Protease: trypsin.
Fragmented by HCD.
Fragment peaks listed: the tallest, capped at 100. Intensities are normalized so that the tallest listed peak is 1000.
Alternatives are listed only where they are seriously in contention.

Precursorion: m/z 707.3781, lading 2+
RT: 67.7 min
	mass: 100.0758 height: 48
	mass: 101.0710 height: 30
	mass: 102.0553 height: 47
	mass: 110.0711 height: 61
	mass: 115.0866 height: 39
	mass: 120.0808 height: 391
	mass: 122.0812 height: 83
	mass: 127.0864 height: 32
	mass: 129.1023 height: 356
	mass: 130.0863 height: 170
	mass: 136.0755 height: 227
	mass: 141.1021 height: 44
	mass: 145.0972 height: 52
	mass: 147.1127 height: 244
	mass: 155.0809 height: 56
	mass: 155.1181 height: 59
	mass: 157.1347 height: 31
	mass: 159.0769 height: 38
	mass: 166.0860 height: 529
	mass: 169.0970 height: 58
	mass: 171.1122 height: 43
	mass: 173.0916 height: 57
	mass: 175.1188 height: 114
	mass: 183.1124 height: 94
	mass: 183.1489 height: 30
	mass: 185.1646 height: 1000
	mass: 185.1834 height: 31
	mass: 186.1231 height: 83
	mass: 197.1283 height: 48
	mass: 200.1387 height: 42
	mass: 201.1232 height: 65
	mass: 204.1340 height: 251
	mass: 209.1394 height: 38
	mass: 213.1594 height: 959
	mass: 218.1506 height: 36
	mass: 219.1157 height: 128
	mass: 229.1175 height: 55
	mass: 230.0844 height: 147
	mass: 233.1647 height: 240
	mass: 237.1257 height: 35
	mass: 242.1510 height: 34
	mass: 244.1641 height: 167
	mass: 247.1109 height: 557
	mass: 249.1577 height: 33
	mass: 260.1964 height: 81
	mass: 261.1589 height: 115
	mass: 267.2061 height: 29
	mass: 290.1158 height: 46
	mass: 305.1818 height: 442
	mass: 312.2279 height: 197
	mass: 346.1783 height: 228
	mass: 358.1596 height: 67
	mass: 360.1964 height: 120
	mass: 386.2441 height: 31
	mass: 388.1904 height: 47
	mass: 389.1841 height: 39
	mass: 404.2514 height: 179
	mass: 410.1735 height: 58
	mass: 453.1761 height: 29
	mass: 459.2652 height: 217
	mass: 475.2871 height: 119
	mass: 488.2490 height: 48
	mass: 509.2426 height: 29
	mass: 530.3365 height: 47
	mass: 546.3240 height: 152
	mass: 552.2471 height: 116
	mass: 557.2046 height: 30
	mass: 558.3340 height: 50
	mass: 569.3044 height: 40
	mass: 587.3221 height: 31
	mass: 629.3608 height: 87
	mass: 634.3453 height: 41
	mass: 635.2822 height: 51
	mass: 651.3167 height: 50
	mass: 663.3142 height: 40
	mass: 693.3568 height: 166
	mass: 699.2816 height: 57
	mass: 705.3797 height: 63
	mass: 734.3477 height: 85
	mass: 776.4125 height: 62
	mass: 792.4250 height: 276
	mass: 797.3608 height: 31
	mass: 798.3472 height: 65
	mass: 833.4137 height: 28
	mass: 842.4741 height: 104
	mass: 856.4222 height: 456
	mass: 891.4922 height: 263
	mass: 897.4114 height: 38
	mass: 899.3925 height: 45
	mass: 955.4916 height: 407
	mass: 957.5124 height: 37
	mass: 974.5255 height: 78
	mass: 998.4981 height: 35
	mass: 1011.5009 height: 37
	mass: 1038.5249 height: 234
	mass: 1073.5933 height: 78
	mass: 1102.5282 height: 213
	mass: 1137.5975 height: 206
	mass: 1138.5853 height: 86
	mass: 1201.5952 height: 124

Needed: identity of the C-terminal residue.
Lysine (K).

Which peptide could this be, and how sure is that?
VIVM(ox)VYM(ox)AAVTGK (firm)

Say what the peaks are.
147.1127 (y1) | 204.1340 (y2) | 305.1818 (y3) | 404.2514 (y4) | 475.2871 (y5) | 546.3240 (y6) | 693.3568 (y7) | 856.4222 (y8) | 955.4916 (y9) | 1102.5282 (y10) | 1201.5952 (y11) | 213.1594 (b2) | 312.2279 (b3) | 459.2652 (b4) | 558.3340 (b5) | 129.1023 (y1-18) | 130.0863 (y1-17) | 186.1231 (y2-18) | 629.3608 (y7-64) | 792.4250 (y8-64) | 891.4922 (y9-64) | 1038.5249 (y10-64) | 1137.5975 (y11-64) | 185.1646 (a2) | 530.3365 (a5) | 159.0769 (int. TG) | 171.1122 (int. AV) | 183.1124 (int. VT-18) | 201.1232 (int. VT) | 219.1157 (int. VM(ox)-28) | 242.1510 (int. AAV) | 247.1109 (int. VM(ox)) | 290.1158 (int. M(ox)AA) | 346.1783 (int. VM(ox)V) | 360.1964 (int. IVM(ox)) | 389.1841 (int. M(ox)AAV) | 410.1735 (int. M(ox)VY) | 509.2426 (int. VM(ox)VY) | 136.0755 (imm Y)

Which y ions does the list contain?
y1, y2, y3, y4, y5, y6, y7, y8, y9, y10 and y11.

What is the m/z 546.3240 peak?
That peak, m/z 546.3240, is y6: the last 6 residues (AAVTGK), charge 1+.

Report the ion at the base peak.
What appears at m/z 185.1646 is a2, namely the first 2 residues (VI), charge 1+, minus CO.